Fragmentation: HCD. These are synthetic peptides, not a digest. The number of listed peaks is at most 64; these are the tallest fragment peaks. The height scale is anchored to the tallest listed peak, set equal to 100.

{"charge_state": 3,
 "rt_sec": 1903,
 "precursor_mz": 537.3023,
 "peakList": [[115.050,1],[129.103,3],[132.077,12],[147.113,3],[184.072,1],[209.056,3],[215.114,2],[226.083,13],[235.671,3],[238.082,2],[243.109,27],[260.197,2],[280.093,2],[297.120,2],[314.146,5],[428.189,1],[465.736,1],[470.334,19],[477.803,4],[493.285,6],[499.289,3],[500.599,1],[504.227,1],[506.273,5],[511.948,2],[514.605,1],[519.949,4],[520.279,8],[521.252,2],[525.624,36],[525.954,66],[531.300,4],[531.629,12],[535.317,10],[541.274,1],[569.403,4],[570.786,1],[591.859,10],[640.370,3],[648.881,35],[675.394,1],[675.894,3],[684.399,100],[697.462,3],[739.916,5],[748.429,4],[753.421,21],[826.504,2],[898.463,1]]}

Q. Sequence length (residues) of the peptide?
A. Length: 14 residues.

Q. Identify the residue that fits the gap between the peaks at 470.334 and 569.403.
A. The observed gap, 99.069, agrees with the residue mass of valine (V), 99.068.

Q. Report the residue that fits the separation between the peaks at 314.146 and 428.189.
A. Difference 114.043, in line with asparagine (N) (residue mass 114.043).

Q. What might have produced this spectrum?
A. NQANLDKEQVPLLK
P(correct): 99%

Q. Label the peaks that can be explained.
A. y1+ at 147.113 | y2+ at 260.197 | y4+ at 470.334 | y4++ at 235.671 | y5+ at 569.403 | y6+ at 697.462 | y7+ at 826.504 | y8++ at 477.803 | y9++ at 535.317 | y10++ at 591.859 | y11++ at 648.881 | y12++ at 684.399 | y13++ at 748.429 | y13+++ at 499.289 | b2+ at 243.109 | b3+ at 314.146 | b4+ at 428.189 | b5+ at 541.274 | b9++ at 521.252 | b10++ at 570.786 | y1-H2O+ at 129.103 | y11-NH3++ at 640.370 | y12-H2O++ at 675.394 | y13-NH3++ at 739.916 | b2-NH3+ at 226.083 | b3-NH3+ at 297.120 | a2+ at 215.114 | precursor-H2O+++ at 531.300 | precursor-NH3+++ at 531.629